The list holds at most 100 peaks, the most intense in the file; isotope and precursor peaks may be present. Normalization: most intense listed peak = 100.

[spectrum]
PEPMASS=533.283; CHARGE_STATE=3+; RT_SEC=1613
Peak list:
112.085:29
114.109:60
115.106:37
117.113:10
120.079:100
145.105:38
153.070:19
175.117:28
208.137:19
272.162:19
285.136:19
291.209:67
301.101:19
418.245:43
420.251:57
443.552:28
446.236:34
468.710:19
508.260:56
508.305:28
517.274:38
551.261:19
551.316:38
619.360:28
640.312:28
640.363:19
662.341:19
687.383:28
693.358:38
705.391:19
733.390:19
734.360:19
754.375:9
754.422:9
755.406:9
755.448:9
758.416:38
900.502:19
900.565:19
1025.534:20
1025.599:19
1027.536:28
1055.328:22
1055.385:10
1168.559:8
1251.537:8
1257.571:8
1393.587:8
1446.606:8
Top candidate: (+144.10)-DSVAIGAFAAMEK(+144.10) (prob. 90%)
PTMs: an iTRAQ 4-plex tag on the N-terminus and an iTRAQ 4-plex tag on K13
Chemical formula: C65[13C]6H116N16[15N]2O21S
Calculated monoisotopic mass: 1596.8425 Da
Share of listed intensity explained: 45%
Cleavages seen: 8 of 12
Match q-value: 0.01
Neutral mass: 1596.827 Da
Assignments: tag reporter at 114.109, tag reporter at 115.106, tag reporter at 117.113, F immonium at 120.079, y1 at 291.209, a3 at 418.245, y2 at 420.251, b3 at 446.236, b4 at 517.274, y3 at 551.316, b6 at 687.383, y5 at 693.358, b7 at 758.416

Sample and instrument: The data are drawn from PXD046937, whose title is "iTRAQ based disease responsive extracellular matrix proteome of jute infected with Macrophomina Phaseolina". The specimen is from Corchorus olitorius. ECM proteins extracted with CaCl2 buffer from seedlings, acetone washed, trypsin digested, iTRAQ 4-plex labelled, pooled, SCX fractionated into 8 fractions, nanoLC-MS/MS on TripleTOF 6600 in IDA mode. Experimental condition: run type: fraction series; material: seedling extracellular matrix; extract: CaCl2-extracted cell wall proteins; itraq mix: uninfected control (114), Macrophomina phaseolina infected 24 h (115), 48 h (116), 96 h (117); fraction: SCX fraction 7. Digested with trypsin. Instrument for these spectra: TripleTOF 6600.